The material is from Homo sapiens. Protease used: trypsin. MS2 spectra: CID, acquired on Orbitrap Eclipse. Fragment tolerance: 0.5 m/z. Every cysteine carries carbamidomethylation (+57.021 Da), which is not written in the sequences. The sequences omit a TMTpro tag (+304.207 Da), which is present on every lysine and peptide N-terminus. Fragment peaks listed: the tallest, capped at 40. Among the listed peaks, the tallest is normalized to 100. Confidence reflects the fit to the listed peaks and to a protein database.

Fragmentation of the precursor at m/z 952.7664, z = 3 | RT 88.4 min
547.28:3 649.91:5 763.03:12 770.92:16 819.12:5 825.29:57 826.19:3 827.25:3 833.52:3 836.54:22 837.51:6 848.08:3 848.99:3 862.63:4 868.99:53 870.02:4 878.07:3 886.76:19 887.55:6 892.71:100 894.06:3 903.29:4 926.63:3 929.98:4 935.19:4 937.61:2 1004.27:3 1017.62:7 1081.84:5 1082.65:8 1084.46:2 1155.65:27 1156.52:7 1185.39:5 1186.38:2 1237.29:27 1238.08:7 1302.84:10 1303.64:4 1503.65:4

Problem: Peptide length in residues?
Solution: Number of residues: 21.

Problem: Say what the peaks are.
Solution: 547.28 -> y4, 1084.46 -> y8, 1185.39 -> y9 +T, 833.52 -> b5, 649.91 -> b9++, 763.03 -> b11++ +PE, 836.54 -> b12++ +F, 886.76 -> b13++ +T, 937.61 -> b14++ +T, 1017.62 -> b15++ +C, 1155.65 -> b17++ +EF, 1237.29 -> b18++ +Y, 1302.84 -> b19++ +M, 878.07 -> b13-H2O++, 1186.38 -> y9 M+1

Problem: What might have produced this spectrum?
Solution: NEGIDLTHNPEFTTCEFYMAY
Assignment confidence: confident, 99%
Alternatives: nothing close